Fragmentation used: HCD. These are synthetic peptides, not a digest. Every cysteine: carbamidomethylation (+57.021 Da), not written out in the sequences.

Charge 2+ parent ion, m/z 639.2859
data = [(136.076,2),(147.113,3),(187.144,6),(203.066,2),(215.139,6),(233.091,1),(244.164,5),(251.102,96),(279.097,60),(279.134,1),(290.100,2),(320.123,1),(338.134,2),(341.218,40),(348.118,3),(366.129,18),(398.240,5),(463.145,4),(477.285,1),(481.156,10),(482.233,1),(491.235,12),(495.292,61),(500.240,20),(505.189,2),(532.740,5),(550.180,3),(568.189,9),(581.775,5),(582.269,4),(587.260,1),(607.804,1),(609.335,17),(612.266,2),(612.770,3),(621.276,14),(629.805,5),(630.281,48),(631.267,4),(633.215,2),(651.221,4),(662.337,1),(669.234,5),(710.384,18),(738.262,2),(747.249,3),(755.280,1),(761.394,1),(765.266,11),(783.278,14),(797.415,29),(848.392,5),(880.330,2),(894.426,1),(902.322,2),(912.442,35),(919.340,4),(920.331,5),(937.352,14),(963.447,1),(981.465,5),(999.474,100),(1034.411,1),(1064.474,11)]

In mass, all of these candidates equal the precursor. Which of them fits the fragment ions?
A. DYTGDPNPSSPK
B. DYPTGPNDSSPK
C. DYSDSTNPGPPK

Answer: C
Matched b and y fragment ions: 7 for A, 8 for B and 21 for C.

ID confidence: firm
Assignments: 147.11 is y1 +K, 244.16 is y2 +P, 341.22 is y3 +P, 398.24 is y4 +G, 495.29 is y5 +P, 609.34 is y6 +N, 710.38 is y7 +T, 797.42 is y8 +S, 912.44 is y9 +D, 999.47 is y10 +S, 500.24 is y10(2+), 581.78 is y11(2+) +Y, 279.10 is b2 +DY, 366.13 is b3 +S, 481.16 is b4 +D, 568.19 is b5 +S, 669.23 is b6 +T, 783.28 is b7 +N, 880.33 is b8 +P, 937.35 is b9 +G, 1034.41 is b10 +P, 894.43 is y9-H2O, 981.47 is y10-H2O, 491.24 is y10-H2O(2+), 348.12 is b3-H2O, 463.15 is b4-H2O, 550.18 is b5-H2O, 651.22 is b6-H2O, 765.27 is b7-H2O, 919.34 is b9-H2O, 920.33 is b9-NH3, 251.10 is a2, 338.13 is a3, 755.28 is a7, 630.28 is precursor-H2O(2+), 203.07 is internal-SD, 290.10 is internal-SDS, 136.08 is imm Y